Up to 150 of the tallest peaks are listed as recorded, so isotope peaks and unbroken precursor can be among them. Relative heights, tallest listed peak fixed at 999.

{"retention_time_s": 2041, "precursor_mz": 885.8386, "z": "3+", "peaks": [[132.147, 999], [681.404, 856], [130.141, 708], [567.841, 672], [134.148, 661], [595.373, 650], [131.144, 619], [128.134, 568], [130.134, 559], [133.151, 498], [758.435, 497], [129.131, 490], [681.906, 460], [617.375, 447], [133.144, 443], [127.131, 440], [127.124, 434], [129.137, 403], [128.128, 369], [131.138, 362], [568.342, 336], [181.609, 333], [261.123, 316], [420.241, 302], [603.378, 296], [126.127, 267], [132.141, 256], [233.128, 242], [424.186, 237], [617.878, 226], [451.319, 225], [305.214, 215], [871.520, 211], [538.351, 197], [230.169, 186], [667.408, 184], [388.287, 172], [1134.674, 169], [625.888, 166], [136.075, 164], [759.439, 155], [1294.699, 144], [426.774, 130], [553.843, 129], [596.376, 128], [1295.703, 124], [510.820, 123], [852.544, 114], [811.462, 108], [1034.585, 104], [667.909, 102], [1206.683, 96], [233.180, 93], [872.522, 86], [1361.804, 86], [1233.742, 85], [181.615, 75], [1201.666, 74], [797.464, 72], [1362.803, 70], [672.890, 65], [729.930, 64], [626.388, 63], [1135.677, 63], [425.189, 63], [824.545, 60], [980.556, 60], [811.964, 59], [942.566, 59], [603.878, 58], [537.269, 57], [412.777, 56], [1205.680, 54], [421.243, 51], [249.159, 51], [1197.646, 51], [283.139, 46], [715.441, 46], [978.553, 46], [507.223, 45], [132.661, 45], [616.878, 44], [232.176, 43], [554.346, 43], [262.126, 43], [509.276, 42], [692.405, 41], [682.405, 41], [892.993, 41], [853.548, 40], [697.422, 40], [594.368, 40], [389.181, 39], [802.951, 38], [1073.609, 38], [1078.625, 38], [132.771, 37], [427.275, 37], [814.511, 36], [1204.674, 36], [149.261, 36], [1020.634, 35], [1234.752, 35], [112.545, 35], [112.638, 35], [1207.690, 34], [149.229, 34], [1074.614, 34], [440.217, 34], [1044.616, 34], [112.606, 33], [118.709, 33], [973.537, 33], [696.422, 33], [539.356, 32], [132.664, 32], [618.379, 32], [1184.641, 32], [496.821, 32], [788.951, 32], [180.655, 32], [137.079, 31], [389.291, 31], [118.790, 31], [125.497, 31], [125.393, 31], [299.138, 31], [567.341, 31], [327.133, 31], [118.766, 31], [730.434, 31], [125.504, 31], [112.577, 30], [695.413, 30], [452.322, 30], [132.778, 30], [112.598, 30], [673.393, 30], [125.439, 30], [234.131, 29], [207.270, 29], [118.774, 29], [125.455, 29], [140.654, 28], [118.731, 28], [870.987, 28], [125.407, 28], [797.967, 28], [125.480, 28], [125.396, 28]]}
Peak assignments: 451.32 y(1) +K(+304.21), 538.35 y(2) +S, 595.37 y(3) +G, 758.44 y(4) +Y, 871.52 y(5) +L, 1034.59 y(6) +Y, 1197.65 y(7) +Y, 1294.70 y(8) +P, 420.24 b(1) +(+304.21)-D, 852.54 b(2) +K(+304.21), 426.77 b(2)^2, 1020.63 b(4) +PA, 510.82 b(4)^2, 1134.67 b(5) +N, 567.84 b(5)^2, 1233.74 b(6) +V, 617.38 b(6)^2, 1361.80 b(7) +Q, 681.40 b(7)^2, 729.93 b(8)^2 +P, 811.46 b(9)^2 +Y, 892.99 b(10)^2 +Y, 672.89 b(7)-NH3^2, 802.95 b(9)-NH3^2, 824.55 a(2), 233.13 internal PY-CO, 261.12 internal PY, 283.14 internal PAN, 299.14 internal YY-CO, 327.13 internal YY, 389.18 internal QPY, 424.19 internal PYY, 440.22 internal YYL, 537.27 internal PYYL, 715.44 internal K(+304.21)PAN, 136.08 imm. Y, 305.21 intact tag, 126.13 reporter, 127.12 reporter, 127.13 reporter, 128.13 reporter, 128.13 reporter, 129.13 reporter, 129.14 reporter, 130.13 reporter, 130.14 reporter, 131.14 reporter, 131.14 reporter, 132.14 reporter, 132.15 reporter, 133.14 reporter, 133.15 reporter, 134.15 reporter, 137.08 imm. Y iso1, 234.13 internal PY-CO iso1, 262.13 internal PY iso1, 421.24 b(1) iso1, 425.19 internal PYY iso1, 427.28 b(2)^2 iso1, 452.32 y(1) iso1, 539.36 y(2) iso1, 568.34 b(5)^2 iso1, 596.38 y(3) iso1, 617.88 b(6)^2 iso1, 618.38 b(6)^2 iso2, 673.39 b(7)-NH3^2 iso1, 681.91 b(7)^2 iso1, 682.41 b(7)^2 iso2, 730.43 b(8)^2 iso1, 759.44 y(4) iso1, 811.96 b(9)^2 iso1, 853.55 b(2) iso1, 872.52 y(5) iso1, 1135.68 b(5) iso1, 1234.75 b(6) iso1, 1295.70 y(8) iso1, 1362.80 b(7) iso1
Possible identities:
  (+304.21)-DK(+304.21)PANVQPYYLYGSK(+304.21) [very high, 99%]
Theoretical neutral mass: 2654.4890 Da; Bonds covered: 13 of 14; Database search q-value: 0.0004; Protein's organism: Homo sapiens; Precursor neutral mass: 2654.494 Da

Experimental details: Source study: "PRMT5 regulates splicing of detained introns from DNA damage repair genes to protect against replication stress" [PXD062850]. Organism of origin: Homo sapiens. Urea lysis, reduction and alkylation, chloroform-methanol precipitation, LysC/trypsin digestion, TMT labelling, basic pH reversed-phase fractionation (96 concatenated to 24, 12 analysed), LC-MS/MS on Orbitrap Eclipse. Recorded for this sample: material: Merkel cell carcinoma cells. The digest was prepared with trypsin. These are HCD spectra acquired on Orbitrap Eclipse.